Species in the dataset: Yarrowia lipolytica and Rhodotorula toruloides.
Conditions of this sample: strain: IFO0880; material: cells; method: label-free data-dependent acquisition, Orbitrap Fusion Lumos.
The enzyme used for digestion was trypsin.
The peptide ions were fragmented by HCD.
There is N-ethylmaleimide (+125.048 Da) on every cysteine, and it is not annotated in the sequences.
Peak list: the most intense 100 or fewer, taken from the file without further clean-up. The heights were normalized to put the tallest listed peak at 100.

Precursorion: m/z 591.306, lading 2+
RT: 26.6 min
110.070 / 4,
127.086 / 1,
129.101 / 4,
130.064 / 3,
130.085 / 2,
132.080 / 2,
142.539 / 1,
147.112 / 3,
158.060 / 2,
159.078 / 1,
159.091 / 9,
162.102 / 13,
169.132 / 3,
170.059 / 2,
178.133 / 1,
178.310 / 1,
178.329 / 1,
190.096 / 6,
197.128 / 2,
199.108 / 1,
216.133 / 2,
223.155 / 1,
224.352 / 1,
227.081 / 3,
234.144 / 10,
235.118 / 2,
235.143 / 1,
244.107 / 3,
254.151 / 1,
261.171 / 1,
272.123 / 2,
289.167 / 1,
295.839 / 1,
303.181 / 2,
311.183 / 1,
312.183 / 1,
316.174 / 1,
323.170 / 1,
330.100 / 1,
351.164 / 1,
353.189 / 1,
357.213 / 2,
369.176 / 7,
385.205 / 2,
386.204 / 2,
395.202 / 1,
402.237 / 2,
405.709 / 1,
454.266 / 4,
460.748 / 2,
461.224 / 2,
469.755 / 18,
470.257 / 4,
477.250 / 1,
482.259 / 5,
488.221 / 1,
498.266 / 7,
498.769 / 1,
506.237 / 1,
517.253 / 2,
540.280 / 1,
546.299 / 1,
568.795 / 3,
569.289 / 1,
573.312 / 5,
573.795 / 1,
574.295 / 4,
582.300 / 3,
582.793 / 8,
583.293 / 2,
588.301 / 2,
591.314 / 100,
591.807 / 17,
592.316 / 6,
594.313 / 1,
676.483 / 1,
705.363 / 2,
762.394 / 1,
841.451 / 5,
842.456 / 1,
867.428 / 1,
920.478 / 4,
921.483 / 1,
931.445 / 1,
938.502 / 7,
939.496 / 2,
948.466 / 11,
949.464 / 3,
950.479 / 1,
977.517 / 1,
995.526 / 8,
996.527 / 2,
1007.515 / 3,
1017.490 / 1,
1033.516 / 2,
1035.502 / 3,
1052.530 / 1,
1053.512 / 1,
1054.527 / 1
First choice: WGPPRPAGESK, probability 0.99
Chemical formula: C53H80N16O15
Monoisotopic mass: 1180.5989 Da
Share of listed intensity explained: 33%
Bond coverage: 7 of 10
Identified fragments: y9++ = 469.755, b9 = 948.466, y2 = 234.144, W immonium = 159.091, precursor-NH3++ = 582.793, y10 = 995.526, y10++ = 498.266, y9 = 938.502, y8 = 841.451, y9++ M+1 = 470.257, y1-H2O = 129.101, y1 = 147.112, b9 M+1 = 949.464, precursor-H2O++ = 582.300, b10 = 1035.502, b2 = 244.107, y10 M+1 = 996.527, y2-H2O = 216.133, precursor-NH3++ M+1 = 583.293, y1-NH3 = 130.085, y9-H2O++ = 460.748, y6 = 588.301, y10-H2O = 977.517, b10-H2O = 1017.490, b9-NH3 = 931.445, y8 M+1 = 842.456, y10++ M+1 = 498.769, b5 = 594.313, b7 = 762.394